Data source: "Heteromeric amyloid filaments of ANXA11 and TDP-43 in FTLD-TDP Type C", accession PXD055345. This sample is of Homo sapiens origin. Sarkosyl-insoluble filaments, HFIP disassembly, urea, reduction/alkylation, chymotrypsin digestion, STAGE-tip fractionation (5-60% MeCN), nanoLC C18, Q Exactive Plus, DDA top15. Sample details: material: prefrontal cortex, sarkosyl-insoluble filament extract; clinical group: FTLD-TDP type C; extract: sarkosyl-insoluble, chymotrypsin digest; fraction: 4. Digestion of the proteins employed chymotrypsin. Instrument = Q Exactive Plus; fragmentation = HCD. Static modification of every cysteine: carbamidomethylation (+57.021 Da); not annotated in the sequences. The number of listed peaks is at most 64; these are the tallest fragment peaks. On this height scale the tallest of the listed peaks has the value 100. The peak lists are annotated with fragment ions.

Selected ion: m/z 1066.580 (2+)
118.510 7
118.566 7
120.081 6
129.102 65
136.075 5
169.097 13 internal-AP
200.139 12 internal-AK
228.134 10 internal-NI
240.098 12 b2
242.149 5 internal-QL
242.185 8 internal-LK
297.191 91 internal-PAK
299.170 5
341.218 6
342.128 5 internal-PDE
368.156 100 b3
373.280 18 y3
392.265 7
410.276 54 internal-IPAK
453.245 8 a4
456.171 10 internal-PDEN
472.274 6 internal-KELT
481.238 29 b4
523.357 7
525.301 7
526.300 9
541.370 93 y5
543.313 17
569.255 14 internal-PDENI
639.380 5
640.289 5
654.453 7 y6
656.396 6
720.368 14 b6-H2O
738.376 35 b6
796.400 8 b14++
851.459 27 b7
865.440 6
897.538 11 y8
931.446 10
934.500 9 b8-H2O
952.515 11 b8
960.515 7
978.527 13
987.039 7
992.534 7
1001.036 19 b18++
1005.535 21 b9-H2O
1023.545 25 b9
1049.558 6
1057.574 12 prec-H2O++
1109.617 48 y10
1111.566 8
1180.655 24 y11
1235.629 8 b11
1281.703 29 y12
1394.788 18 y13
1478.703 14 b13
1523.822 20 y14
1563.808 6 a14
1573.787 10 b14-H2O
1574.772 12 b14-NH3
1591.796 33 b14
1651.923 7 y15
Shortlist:
1) (pyro)-QQQLKELTAPDENIPAKIL (99%)
Calculated mass: 2131.1525 Da
Intensity explained: 80%
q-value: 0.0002
From protein: DNA topoisomerase 1 (TOP1, P11387)
Taxon: Homo sapiens
Measured neutral mass: 2131.145 Da